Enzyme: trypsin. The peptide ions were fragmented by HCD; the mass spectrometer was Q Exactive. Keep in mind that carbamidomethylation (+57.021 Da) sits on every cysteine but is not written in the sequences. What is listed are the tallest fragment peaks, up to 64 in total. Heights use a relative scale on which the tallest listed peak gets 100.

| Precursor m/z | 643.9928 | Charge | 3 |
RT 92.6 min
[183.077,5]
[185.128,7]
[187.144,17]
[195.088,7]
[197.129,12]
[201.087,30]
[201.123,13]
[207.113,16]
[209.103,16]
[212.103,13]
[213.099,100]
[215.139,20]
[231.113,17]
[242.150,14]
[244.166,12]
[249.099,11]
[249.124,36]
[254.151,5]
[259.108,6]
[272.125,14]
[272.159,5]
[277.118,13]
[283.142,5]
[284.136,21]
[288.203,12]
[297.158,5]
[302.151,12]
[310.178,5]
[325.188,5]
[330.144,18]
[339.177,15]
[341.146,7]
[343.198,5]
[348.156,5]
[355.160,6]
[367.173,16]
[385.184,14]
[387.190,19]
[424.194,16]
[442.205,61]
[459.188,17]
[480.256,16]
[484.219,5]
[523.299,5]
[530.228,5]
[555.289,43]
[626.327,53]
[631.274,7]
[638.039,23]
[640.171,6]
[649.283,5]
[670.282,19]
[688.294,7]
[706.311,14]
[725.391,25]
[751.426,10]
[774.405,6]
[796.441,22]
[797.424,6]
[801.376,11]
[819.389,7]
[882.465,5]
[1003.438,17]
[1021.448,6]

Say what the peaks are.
213.099 -> y2 +HG; 284.136 -> y3 +A; 385.184 -> y4 +T; 442.205 -> y5 +G; 555.289 -> y6 +I; 626.327 -> y7 +A; 725.391 -> y8 +V; 277.118 -> b2 +EF; 348.156 -> b3 +A; 649.283 -> b6 +EAT; 706.311 -> b7 +G; 819.389 -> b8 +I; 1021.448 -> b10 +DS; 195.088 -> y2-H2O; 367.173 -> y4-H2O; 424.194 -> y5-H2O; 259.108 -> b2-H2O; 330.144 -> b3-H2O; 459.188 -> b4-H2O; 530.228 -> b5-H2O; 631.274 -> b6-H2O; 688.294 -> b7-H2O; 801.376 -> b8-H2O; 1003.438 -> b10-H2O; 249.124 -> a2; 183.077 -> int AE-H2O; 185.128 -> int LA; 201.087 -> int AE; 201.123 -> int SL; 209.103 -> int AH; 242.150 -> int AVA; 254.151 -> int TGI-H2O; 272.125 -> int AEA; 272.159 -> int TGI; 343.198 -> int ATGI; 387.190 -> int TGID

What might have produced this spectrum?
  EFAEATGIDSLAVAIGTAHG: firm

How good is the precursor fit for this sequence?
That is an error of +4.5 ppm, since the calculated m/z is 643.9899.

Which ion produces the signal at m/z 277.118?
The identity of the m/z 277.118 peak is b2: the first 2 residues (EF), charge 1+.